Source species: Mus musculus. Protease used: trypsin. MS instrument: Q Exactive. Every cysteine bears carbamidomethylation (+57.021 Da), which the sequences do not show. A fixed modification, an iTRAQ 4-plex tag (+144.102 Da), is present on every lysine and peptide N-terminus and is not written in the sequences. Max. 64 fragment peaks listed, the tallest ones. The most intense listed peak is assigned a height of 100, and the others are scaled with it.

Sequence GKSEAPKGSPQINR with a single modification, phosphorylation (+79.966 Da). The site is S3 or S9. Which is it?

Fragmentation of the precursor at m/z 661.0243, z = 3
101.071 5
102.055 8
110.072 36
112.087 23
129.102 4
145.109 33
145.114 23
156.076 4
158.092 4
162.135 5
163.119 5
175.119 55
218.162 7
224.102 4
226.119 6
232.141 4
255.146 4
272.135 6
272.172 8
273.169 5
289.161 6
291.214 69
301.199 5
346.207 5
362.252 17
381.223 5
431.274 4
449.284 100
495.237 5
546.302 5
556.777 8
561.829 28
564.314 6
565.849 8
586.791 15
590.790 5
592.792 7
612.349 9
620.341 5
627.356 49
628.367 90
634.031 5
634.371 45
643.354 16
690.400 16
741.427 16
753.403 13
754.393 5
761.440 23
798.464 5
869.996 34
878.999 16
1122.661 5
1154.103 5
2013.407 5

Putting the modification on S9 matches b7++ at 565.849, b4+ at 690.400 and b5+ at 761.440; putting it on S3 does not. The site is S9, and the peptide is written GKSEAPKGS[+79.9663]PQINR.

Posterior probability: 99%
Matched peaks:
Q immonium 101.07
E immonium 102.06
R-NH3 immonium 112.09
tag ion 145.11
y1-NH3+ 158.09
y1+ 175.12
y2-NH3+ 272.14
y2+ 289.16
b5++ 381.22
y9-H3PO4++ 561.83
b7++ 565.85
y5+ 627.36
precursor-H3PO4+++ 628.37
b4+ 690.40
b11-H3PO4++ 741.43
y7-H3PO4+ 753.40
b5+ 761.44
y9-H3PO4+ 1122.66